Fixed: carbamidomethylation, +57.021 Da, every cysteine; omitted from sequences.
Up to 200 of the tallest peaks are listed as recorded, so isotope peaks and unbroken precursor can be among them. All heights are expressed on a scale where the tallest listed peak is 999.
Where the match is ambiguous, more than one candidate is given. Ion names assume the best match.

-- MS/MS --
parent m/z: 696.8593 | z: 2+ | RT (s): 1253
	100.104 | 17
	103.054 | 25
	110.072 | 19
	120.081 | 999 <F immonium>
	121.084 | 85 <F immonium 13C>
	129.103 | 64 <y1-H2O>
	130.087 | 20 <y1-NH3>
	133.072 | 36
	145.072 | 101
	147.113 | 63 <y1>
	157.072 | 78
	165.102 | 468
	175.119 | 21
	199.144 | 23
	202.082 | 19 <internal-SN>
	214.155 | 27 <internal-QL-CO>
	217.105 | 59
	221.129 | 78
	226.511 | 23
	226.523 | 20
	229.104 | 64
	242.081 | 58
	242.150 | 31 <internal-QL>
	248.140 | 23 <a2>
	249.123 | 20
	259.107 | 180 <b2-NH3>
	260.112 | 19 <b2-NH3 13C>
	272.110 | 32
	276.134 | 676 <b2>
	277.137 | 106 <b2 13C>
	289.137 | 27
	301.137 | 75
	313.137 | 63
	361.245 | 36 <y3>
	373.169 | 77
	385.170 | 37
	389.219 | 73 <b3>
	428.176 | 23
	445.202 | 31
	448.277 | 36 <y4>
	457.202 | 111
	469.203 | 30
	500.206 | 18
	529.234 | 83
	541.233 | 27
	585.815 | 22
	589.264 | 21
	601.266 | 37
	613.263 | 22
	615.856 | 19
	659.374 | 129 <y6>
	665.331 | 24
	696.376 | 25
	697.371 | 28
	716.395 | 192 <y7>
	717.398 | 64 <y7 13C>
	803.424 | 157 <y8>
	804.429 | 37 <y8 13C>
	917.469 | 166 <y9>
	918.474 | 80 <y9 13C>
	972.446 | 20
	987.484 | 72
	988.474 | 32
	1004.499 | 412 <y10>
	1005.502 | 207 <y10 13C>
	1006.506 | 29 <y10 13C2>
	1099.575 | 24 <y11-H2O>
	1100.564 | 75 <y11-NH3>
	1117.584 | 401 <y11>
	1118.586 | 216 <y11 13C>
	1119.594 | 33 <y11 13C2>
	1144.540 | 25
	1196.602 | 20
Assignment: FQLSNSGPNSTLK - high, 99%
PTMs: none; Elemental formula: C60H97N17O21; Theoretical neutral mass: 1391.7045 Da; Mass error: -0.3 ppm; Protein: Extended synaptotagmin-2 (Esyt2, Q3TZZ7); Protein positions: 559-571; Measured neutral mass: 1391.704 Da

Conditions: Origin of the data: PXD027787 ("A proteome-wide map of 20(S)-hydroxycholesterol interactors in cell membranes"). The material is from Mus musculus. Sample conditions: strain: NIH3T3; material: cell lysate; extract: biotinylated 20(S)-hydroxycholesterol probe pulldown. Proteins were cut into peptides with trypsin. The experiment used HCD for fragmentation.